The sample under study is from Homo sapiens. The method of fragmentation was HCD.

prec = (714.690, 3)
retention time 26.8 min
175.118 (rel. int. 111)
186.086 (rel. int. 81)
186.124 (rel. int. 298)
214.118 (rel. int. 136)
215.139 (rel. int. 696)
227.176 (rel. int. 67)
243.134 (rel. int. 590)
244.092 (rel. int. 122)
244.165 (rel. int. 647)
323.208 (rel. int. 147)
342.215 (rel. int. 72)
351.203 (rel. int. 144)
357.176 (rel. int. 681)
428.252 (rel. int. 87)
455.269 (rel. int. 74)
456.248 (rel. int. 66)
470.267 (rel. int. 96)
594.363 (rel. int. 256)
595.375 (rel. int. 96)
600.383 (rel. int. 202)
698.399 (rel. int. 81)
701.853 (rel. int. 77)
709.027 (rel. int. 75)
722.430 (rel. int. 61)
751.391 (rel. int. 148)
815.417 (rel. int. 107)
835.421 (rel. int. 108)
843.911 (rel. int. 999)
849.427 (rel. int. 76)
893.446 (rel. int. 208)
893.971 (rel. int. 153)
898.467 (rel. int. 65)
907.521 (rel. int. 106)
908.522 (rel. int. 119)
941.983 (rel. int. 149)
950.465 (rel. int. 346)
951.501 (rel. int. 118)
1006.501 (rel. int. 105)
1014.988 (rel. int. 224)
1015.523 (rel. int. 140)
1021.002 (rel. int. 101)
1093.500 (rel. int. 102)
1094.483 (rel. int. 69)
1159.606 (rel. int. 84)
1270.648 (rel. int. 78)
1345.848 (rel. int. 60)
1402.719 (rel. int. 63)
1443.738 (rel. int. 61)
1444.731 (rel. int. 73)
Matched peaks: 244.165 = y2 | 594.363 = y6 | 722.430 = y7 | 843.911 = y17²⁺ | 893.446 = y18²⁺ | 950.465 = y19²⁺ | 1014.988 = y20²⁺ | 243.134 = b2 | 357.176 = b3 | 456.248 = b4 | 215.139 = a2 | 428.252 = a4 | 709.027 = p-NH3³⁺ | 186.086 = int GQ | 186.124 = int NV-CO | 214.118 = int NV | 244.092 = int EN | 351.203 = int PGPV
Proposed peptide: LENVGQVNEHDGGAQPGPVPK
Est. probability: 0.99
Not ruled out: -
Modifications: none
Formula: C91H144N28O32
Monoisotopic mass: 2141.0501 Da
Matched intensity: 65%
Bond coverage: 7 of 20
Neutral mass: 2141.048 Da